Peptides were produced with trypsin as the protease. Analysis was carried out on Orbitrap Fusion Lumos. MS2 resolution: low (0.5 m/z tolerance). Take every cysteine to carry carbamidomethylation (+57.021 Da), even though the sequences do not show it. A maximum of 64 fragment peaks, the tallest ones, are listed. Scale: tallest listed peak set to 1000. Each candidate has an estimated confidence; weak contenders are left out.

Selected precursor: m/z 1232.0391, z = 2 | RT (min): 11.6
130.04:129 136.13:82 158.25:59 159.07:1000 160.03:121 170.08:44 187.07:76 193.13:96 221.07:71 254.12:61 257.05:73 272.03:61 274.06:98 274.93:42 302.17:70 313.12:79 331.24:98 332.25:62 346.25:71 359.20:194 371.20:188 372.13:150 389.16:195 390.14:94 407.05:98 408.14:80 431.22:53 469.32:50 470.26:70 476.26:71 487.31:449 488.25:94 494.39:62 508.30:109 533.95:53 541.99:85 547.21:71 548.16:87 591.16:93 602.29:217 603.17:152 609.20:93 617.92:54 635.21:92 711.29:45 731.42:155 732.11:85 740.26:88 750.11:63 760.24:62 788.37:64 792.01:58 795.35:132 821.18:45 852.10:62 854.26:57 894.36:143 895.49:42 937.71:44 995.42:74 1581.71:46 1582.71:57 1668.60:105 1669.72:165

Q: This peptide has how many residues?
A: Residue count: 21.

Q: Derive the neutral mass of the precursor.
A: It comes to 2462.064 Da, via (m/z − 1.00728) × 2.

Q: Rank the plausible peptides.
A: GYWSDWSEEASGITYEDRPSK
Match probability: 0.99

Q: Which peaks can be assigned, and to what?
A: 331.24 = y3; 487.31 = y4; 602.29 = y5; 731.42 = y6; 894.36 = y7; 995.42 = y8; 1581.71 = y14; 1668.60 = y15; 221.07 = b2; 407.05 = b3; 494.39 = b4; 609.20 = b5; 795.35 = b6; 130.04 = y1-NH3; 313.12 = y3-H2O; 469.32 = y4-H2O; 470.26 = y4-NH3; 617.92 = y11-H2O++; 389.16 = b3-H2O; 476.26 = b4-H2O; 591.16 = b5-H2O; 193.13 = a2; 854.26 = a7; 136.13 = immonium Y; 159.07 = immonium W; 488.25 = y4 isotope; 895.49 = y7 isotope; 1582.71 = y14 isotope

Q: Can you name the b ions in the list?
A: b2, b3, b4, b5 and b6.